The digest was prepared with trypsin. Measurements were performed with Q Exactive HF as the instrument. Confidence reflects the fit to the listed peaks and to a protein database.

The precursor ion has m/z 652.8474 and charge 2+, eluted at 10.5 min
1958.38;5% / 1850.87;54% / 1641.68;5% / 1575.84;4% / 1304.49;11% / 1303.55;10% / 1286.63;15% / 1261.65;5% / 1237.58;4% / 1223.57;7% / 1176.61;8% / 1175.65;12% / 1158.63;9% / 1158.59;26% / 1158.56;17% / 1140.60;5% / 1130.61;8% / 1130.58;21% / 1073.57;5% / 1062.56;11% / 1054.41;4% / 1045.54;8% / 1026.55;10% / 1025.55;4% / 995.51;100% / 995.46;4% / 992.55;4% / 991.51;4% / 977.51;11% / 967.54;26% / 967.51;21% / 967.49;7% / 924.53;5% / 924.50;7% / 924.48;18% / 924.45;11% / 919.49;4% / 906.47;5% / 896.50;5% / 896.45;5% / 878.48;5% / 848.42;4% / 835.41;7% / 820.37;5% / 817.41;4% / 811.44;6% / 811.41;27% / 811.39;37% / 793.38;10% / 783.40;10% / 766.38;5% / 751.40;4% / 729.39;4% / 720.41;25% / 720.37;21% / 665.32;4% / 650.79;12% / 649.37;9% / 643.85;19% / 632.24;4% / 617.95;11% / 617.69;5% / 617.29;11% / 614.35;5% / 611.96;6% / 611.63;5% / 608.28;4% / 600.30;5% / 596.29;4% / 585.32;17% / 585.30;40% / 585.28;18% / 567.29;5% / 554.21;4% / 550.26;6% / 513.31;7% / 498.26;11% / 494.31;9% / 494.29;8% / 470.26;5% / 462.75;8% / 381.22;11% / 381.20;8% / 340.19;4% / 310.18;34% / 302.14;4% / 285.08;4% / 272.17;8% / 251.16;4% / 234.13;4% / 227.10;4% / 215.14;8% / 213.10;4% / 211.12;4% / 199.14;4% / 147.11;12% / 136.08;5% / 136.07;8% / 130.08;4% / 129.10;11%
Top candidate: EIARDPELAYK (confident)
PTMs: none | Formula: C58H93N15O19 | Monoisotopic mass: 1303.6772 Da | Explained intensity: 46% | Bonds covered: 9 of 10 | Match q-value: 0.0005 | Order not shown by the fragments: P6-E7
Fragment ions: 129.10 y1-H2O; 130.08 y1-NH3; 147.11 y1; 215.14 a2; 227.10 PE internal; 310.18 y2; 340.19 PEL internal; 381.22 y3; 462.75 b8++; 470.26 b4; 494.29 y4; 498.26 b9++; 567.29 b5-H2O; 585.30 b5; 643.85 p-H2O++; 665.32 b6-NH3; 720.41 y6; 783.40 a7; 793.38 b7-H2O; 811.39 b7; 817.41 y7-H2O; 835.41 y7; 906.47 b8-H2O; 924.48 b8; 977.51 b9-H2O; 991.51 y8; 995.51 b9; 1045.54 y9-NH3; 1062.56 y9; 1158.59 b10; 1158.63 y10-NH3; 1175.65 y10